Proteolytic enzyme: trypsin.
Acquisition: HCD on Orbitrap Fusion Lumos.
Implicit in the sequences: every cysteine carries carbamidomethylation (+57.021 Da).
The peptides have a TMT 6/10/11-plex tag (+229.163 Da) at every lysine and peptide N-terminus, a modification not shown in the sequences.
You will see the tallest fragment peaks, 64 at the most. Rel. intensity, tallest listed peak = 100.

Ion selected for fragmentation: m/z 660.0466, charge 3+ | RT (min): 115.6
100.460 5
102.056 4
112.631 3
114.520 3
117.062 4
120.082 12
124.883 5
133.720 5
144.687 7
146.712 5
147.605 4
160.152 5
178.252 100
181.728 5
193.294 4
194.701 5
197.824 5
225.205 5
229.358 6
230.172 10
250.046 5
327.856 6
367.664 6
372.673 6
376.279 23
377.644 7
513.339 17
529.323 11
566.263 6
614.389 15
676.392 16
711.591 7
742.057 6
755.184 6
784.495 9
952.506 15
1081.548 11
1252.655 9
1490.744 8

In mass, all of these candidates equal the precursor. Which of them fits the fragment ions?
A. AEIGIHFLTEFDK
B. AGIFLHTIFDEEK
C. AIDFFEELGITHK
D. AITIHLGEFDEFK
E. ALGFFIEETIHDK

Candidate C. Counting the matched b and y ions gives 1 for A, 1 for B, 8 for C, 1 for D and 1 for E.

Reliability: firm
What each peak is:
m/z 102.056: immonium E
m/z 120.082: immonium F
m/z 230.172: tag ion
m/z 376.279: y1
m/z 513.339: y2
m/z 529.323: b3
m/z 614.389: y3
m/z 676.392: b4
m/z 784.495: y5
m/z 952.506: b6
m/z 1081.548: b7